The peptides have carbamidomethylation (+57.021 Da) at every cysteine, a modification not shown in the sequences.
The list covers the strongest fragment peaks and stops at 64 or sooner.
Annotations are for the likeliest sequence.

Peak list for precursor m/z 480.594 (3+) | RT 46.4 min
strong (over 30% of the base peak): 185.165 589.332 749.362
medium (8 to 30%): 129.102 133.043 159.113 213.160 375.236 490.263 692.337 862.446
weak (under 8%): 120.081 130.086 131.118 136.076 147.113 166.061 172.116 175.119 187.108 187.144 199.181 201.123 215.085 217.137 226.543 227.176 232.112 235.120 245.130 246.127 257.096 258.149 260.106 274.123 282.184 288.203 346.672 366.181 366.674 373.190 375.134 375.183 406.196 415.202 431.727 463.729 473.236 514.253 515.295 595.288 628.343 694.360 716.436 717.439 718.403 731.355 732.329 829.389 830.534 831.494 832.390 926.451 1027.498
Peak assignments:
y1	175.12
y5	595.29
y6	692.34
y6++	346.67
y7	829.39
y7++	415.20
y8	926.45
y8++	463.73
y9	1027.50
y9++	514.25
b2	187.11
y7-H2O++	406.20
b3-H2O	282.18
a2	159.11
immonium F	120.08
Top hit: SVILTPHPGEFSR (prob. 0.99)
Chemical formula: C65H102N18O19; Calculated mass: 1438.7569 Da; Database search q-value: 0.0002; Organism: Fervidobacterium pennivorans; Residues whose order the peaks leave open: S1-V2, G9-S12

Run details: Species of origin: Fervidobacterium pennivorans DSM 9078. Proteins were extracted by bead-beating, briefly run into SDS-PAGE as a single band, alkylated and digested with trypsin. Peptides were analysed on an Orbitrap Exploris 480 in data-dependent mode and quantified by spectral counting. Sample details: strain: DSM 9078; genome: CP003260. Proteolysis was carried out with trypsin. Instrument used: Orbitrap Exploris 480.